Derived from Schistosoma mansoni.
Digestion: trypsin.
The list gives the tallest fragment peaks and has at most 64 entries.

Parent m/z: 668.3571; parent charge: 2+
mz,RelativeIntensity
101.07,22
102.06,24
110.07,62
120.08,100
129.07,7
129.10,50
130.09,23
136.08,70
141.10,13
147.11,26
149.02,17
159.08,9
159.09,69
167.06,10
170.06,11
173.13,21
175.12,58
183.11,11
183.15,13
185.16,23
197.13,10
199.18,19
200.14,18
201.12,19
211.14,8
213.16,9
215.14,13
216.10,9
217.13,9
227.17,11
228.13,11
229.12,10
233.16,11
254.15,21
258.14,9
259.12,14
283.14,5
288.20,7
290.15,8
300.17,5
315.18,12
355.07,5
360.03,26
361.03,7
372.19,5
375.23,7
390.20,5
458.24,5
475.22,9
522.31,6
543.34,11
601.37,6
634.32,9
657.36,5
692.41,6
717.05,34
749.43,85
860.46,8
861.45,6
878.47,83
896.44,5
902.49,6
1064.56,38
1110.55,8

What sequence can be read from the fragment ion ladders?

With m/z 668.3571 and charge 2+, the precursor has a neutral mass of 1334.700 Da.

y-ion ladder, read starting at the C-terminus, from H2O plus a proton (19.018):
y1 175.12: +156.10 = R
y2 288.20: +113.08 = L/I
y3 375.23: +87.03 = S
y4 522.31: +147.08 = F
y6 692.41: +170.10 = a gap consistent with A + V, or G + L/I
y7 749.43: +57.02 = G
y8 878.47: +129.04 = E
y9 1064.56: +186.09 = W
Last y ion to MH+: 271.15 = a gap consistent with D + R

The b-ion series, read from the N-terminus, with a start of 1.007 (one proton):
b2 159.08: +158.07 = a gap consistent with A + S, or G + T
b4 458.24: +299.16 = a gap consistent with L/I + W

From b 159.08, y 1064.56 and the neutral mass: 113.07 = L/I

Result: <158.07>LWEG<170.10>FSLR, incomplete where a mass is shown. L = Leu or Ile.

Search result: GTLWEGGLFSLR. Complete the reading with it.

158.07: GT, 158.069 by calculation
170.10: GL, 170.106 by calculation
Its calculated mass is 1334.698 Da, and the precursor gives 1334.700.

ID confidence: very high, 99%
Peak labels: 175.12 -> y1+; 288.20 -> y2+; 375.23 -> y3+; 522.31 -> y4+; 692.41 -> y6+; 749.43 -> y7+; 878.47 -> y8+; 1064.56 -> y9+; 159.08 -> b2+; 458.24 -> b4+; 860.46 -> y8-H2O+; 861.45 -> y8-NH3+; 254.15 -> b3-H2O+; 173.13 -> int SL-CO; 183.11 -> int SL-H2O; 197.13 -> int TL-H2O; 201.12 -> int SL; 215.14 -> int TL; 228.13 -> int GGL; 300.17 -> int LW; 102.06 -> immonium E; 120.08 -> immonium F; 159.09 -> immonium W